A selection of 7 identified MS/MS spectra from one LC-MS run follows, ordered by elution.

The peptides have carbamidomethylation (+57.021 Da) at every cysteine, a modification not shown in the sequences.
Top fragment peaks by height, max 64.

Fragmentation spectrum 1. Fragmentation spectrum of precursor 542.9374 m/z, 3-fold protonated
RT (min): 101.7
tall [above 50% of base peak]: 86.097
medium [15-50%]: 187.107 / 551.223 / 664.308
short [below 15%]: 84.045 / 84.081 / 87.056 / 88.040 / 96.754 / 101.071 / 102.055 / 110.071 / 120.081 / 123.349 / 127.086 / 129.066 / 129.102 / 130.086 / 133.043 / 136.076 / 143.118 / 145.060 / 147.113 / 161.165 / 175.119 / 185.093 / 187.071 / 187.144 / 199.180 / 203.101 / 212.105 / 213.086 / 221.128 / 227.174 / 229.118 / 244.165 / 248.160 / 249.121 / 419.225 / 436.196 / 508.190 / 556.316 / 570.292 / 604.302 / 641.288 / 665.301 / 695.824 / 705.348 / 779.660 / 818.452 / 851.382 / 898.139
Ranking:
1. TFTTQETITNANSAK, fairly high, 90%
Bonds covered: 6 of 14
Protein match: Glucose-6-phosphate isomerase (TRIADDRAFT_19465, B3RJ35)
Position in protein: 215-229
Neutral mass: 1625.790 Da
Ions assigned: imm(E-H2O) (84.05), imm(K-NH3) (84.08), imm(L/I) (86.10), imm(N) (87.06), imm(Q) (101.07), imm(E) (102.06), imm(F) (120.08), y1-H2O (129.10), y1-NH3 (130.09), y1 (147.11), int TT-H2O (185.09), int TT (203.10), a2 (221.13), b2 (249.12), y4 (419.23), y6 (604.30), y7 (705.35), y8 (818.45)
Likely co-fragmented peptide: KGQTTYDGIIDCTR (3+), giving y1 (175.12), y3 (436.20), y4 (551.22), y5 (664.31), b8 (851.38)

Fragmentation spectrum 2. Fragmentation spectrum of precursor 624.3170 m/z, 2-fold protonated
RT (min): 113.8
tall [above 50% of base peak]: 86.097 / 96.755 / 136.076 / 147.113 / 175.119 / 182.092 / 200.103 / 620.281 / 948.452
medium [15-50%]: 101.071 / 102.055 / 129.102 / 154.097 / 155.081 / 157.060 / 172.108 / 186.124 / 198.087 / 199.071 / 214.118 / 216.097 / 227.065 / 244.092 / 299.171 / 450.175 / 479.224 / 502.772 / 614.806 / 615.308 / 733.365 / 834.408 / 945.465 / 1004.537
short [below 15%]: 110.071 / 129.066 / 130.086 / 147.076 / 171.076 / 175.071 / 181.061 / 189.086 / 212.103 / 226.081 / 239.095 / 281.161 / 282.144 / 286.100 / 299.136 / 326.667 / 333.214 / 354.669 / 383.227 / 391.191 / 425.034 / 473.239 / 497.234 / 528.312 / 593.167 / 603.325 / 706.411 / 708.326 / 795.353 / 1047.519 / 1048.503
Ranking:
1. QAVNTIGLCDR at M+1, fairly high, 90%
Bonds covered: 7 of 10
Neutral mass: 1246.619 Da (M+1 peak)
Ions assigned: imm(L/I) (86.10), a1 (101.07), a2 (172.11), y1 (175.12), b2-H2O (182.09), int VN-CO (186.12), int NT-H2O (198.09), b2 (200.10), int VN (214.12), int NT (216.10), b3-H2O (281.16), b3-NH3 (282.14), b3 (299.17), y3 (450.18), b5-NH3 (497.23), parent-H2O++ (614.81), parent-NH3++ (615.31), y5 (620.28), y6 (733.37), y7 (834.41), y8 (948.45), y9 (1047.52)

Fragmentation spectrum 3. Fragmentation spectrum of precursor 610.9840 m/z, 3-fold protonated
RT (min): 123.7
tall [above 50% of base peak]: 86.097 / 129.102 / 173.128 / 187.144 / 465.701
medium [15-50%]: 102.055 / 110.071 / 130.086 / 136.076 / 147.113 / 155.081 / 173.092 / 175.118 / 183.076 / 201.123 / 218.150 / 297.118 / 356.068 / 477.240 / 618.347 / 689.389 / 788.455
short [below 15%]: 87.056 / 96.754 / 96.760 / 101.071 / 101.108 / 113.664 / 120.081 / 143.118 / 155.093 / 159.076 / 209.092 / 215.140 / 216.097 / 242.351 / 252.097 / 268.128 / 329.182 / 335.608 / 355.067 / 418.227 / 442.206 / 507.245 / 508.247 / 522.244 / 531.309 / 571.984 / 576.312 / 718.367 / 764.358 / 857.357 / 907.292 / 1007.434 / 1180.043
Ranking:
1. M[+15.9949]DKSSIHDIVLVGGSTR, fairly high, 90%
Bonds covered: 6 of 16
Neutral mass: 1829.930 Da
Ions assigned: imm(L/I) (86.10), imm(K) (101.11), imm(H) (110.07), y1 (175.12), b8++ (465.70), y5 (477.24), b9++ (522.24), y6 (576.31), y7 (689.39), y8 (788.46)

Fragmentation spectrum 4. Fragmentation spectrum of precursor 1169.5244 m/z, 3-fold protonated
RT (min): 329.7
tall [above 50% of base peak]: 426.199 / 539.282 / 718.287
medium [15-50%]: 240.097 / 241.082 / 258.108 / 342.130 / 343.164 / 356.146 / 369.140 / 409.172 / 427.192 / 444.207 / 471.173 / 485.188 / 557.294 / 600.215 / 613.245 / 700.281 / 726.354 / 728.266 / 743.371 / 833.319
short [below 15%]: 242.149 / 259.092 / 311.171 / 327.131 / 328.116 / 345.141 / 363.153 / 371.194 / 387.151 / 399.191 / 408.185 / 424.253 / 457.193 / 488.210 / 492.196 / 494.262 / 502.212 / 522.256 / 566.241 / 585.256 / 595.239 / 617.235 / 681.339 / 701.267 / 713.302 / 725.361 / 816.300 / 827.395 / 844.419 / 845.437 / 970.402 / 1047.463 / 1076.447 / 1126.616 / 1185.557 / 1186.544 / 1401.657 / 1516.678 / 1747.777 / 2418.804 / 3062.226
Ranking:
1. DNLTLWTSDLNSEDGKGESQLQEIDPEEEQS, fairly high, 90%
Bonds covered: 9 of 30
Protein match: 14-3-3 protein epsilon (TRIADDRAFT_63383, B3S6H3)
Position in protein: 226-256
Neutral mass: 3505.551 Da
Ions assigned: int QE-H2O (240.10), int EE-H2O (241.08), int QL (242.15), int QE (258.11), int EE (259.09), int DPE (342.13), b3 (343.16), y3-H2O (345.14), int PEE (356.15), y3 (363.15), int EEQ-H2O (369.14), int LQE (371.19), int EEQ (387.15), b4-H2O (426.20), b4 (444.21), int DPEE (471.17), int PEEE (485.19), y4 (492.20), b5-H2O (539.28), b5 (557.29), int PEEEQ (613.25), y6-H2O (700.28), y6-NH3 (701.27), y6 (718.29), b6-H2O (725.36), b6-NH3 (726.35), b6 (743.37), y7-NH3 (816.30), b7-NH3 (827.40), y7 (833.32), b7 (844.42)

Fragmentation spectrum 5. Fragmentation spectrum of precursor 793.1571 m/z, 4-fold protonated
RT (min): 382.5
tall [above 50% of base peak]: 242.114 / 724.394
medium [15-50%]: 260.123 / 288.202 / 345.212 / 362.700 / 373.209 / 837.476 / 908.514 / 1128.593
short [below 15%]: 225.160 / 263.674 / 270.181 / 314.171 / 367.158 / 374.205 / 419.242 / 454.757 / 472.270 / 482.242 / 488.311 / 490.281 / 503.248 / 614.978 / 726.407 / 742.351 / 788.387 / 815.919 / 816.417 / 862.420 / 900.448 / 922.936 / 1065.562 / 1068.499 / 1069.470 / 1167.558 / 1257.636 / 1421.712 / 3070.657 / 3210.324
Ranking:
1. TTGIVLDSGDGVSHTVPIYEGYALPHAMIR, fairly high, 90%
Bonds covered: 14 of 29
Protein match: Non-muscle actin 6.2 (TRIADDRAFT_56111, B3RX77)
Position in protein: 149-178
Neutral mass: 3168.599 Da
Ions assigned: b3-H2O (242.11), b3 (260.12), int GIV (270.18), y2 (288.20), y5++ (314.17), a4 (345.21), y6++ (362.70), b4 (373.21), int PIY (374.21), y3 (419.24), y8++ (454.76), b5 (472.27), y4 (490.28), int PIYE (503.25), y6 (724.39), y14++ (815.92), y14++ 13C (816.42), y7 (837.48), y24+++ (862.42), y8 (908.51), y10 (1128.59), y11 (1257.64)

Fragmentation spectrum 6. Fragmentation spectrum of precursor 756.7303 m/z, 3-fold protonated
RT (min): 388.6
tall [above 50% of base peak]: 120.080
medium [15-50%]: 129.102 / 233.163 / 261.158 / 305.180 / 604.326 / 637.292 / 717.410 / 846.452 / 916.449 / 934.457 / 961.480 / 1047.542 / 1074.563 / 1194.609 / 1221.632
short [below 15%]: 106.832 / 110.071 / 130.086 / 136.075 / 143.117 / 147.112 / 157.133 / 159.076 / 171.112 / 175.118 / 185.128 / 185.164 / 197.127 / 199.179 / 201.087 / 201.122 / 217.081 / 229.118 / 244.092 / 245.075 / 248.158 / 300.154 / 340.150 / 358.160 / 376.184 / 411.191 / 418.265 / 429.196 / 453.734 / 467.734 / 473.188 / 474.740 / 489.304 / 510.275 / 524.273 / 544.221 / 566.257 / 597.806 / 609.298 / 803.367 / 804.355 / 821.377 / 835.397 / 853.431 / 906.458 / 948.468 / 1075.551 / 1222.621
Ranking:
1. VAEEHAPSIIFIDEIDAIGTK, high, 99%
Bonds covered: 18 of 20
Protein match: 26S proteasome regulatory chain 4 (TRIADDRAFT_36673, B3SAJ1)
Position in protein: 245-265
Neutral mass: 2267.169 Da
Ions assigned: imm(H) (110.07), imm(F) (120.08), y1-H2O (129.10), y1-NH3 (130.09), a2 (143.12), y1 (147.11), int AI-CO (157.13), int GT (159.08), b2 (171.11), int AI (185.13), int AE (201.09), y4-NH3++ (201.12), int DE-CO (217.08), int ID (229.12), int IF-CO (233.16), int DE (245.08), y2 (248.16), int IF (261.16), b3 (300.15), y3 (305.18), int IDE-H2O (340.15), int IDE (358.16), int FID (376.18), b8++ (411.19), y4 (418.27), b4 (429.20), b9++ (467.73), int DEID (473.19), y5 (489.30), b10++ (524.27), b5 (566.26), b11++ (597.81), y6 (604.33), a6 (609.30), b6 (637.29), y7 (717.41), b8-H2O (803.37), b8 (821.38), y8 (846.45), a9 (906.46), b9-H2O (916.45), b9 (934.46), y9 (961.48), b10 (1047.54), y10 (1074.56), b11 (1194.61), y11 (1221.63)

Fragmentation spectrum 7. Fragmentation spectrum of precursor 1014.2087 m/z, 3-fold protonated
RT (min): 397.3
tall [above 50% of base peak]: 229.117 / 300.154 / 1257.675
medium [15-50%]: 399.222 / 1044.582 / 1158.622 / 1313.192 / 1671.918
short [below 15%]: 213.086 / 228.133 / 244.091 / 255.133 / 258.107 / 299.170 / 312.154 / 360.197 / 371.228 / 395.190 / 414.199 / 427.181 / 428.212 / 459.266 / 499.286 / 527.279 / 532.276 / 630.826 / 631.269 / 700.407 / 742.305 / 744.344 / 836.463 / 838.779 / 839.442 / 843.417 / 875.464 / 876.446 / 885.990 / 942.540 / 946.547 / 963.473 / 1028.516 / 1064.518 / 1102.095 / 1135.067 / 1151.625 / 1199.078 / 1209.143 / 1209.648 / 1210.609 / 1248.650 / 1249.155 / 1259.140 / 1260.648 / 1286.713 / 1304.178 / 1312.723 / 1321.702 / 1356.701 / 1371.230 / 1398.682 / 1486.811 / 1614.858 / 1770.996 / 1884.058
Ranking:
1. DLAVQPDVDGFLVGGASLKPDFVQIVNAR, high, 99%
Bonds covered: 18 of 28
Protein match: Triosephosphate isomerase (TRIADDRAFT_38509, B3SCI7)
Position in protein: 219-247
Neutral mass: 3039.604 Da
Ions assigned: int PD (213.09), int VQ (228.13), b2 (229.12), int AVQ (299.17), b3 (300.15), int PDV (312.15), y3 (360.20), a4 (371.23), b4 (399.22), int PDVD (427.18), y4 (459.27), a5 (499.29), b5 (527.28), int PDVDGF (631.27), y6 (700.41), y16++ (836.46), y17++ (885.99), y18++ (942.54), y8 (946.55), y20++ (1044.58), y21++ (1102.10), y22++ (1151.63), y10 (1158.62), y23++ (1209.14), y23++ 13C (1209.65), y24-H2O++ (1248.65), y24-NH3++ (1249.16), y24++ (1257.68), y11 (1286.71), y25-NH3++ (1313.19), y25++ (1321.70), y26++ (1371.23), y13 (1486.81), y16 (1671.92), y17 (1771.00), y18 (1884.06)

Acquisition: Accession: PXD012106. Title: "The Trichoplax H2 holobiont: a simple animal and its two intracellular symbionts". The sample was obtained from Trichoplax sp. H2. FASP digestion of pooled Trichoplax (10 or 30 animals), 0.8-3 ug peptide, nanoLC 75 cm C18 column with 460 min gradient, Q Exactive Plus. Recorded for this sample: material: whole animals. Proteins were subjected to digestion with trypsin. MS/MS fragmentation: HCD.